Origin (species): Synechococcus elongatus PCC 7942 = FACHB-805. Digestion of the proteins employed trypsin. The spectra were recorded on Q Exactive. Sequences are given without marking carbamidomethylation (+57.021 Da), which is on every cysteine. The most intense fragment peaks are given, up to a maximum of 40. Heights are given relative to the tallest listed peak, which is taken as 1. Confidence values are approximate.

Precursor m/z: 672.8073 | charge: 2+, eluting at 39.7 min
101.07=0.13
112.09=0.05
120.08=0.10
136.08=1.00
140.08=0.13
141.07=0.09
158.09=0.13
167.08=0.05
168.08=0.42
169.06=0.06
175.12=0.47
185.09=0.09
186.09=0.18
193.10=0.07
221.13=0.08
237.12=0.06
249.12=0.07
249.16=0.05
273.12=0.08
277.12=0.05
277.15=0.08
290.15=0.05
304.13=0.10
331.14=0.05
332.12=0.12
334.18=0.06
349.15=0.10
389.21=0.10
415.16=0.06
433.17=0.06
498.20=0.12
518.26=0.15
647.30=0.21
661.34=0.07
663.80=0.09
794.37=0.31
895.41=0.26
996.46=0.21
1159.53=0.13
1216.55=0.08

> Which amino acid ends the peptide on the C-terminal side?
Arginine [R].

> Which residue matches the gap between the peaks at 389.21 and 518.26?
Delta = 129.05; match: glutamate (E) (residue mass 129.04).

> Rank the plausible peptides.
QGYTTFEEVDR - confident

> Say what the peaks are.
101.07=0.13 a1
112.09=0.05 imm R-NH3
120.08=0.10 imm F
136.08=1.00 imm Y
140.08=0.13 n/a
141.07=0.09 n/a
158.09=0.13 a2
167.08=0.05 n/a
168.08=0.42 b2-H2O
169.06=0.06 b2-NH3
175.12=0.47 y1
185.09=0.09 n/a
186.09=0.18 b2
193.10=0.07 n/a
221.13=0.08 int TF-CO
237.12=0.06 n/a
249.12=0.07 int TF
249.16=0.05 n/a
273.12=0.08 y2-NH3
277.12=0.05 int FE
277.15=0.08 n/a
290.15=0.05 y2
304.13=0.10 n/a
331.14=0.05 b3-H2O
332.12=0.12 b3-NH3
334.18=0.06 n/a
349.15=0.10 b3
389.21=0.10 y3
415.16=0.06 n/a
433.17=0.06 b4-NH3
498.20=0.12 n/a
518.26=0.15 y4
647.30=0.21 y5
661.34=0.07 n/a
663.80=0.09 prec-H2O++
794.37=0.31 y6
895.41=0.26 y7
996.46=0.21 y8
1159.53=0.13 y9
1216.55=0.08 y10

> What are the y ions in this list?
y1, y2, y3, y4, y5, y6, y7, y8, y9 and y10.

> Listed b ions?
b2 and b3.

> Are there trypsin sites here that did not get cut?
No, none.

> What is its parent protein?
ATPase (Synpcc7942_2071, Q31LG8), residues 610 to 620; it is shared, with other genes numbering 1.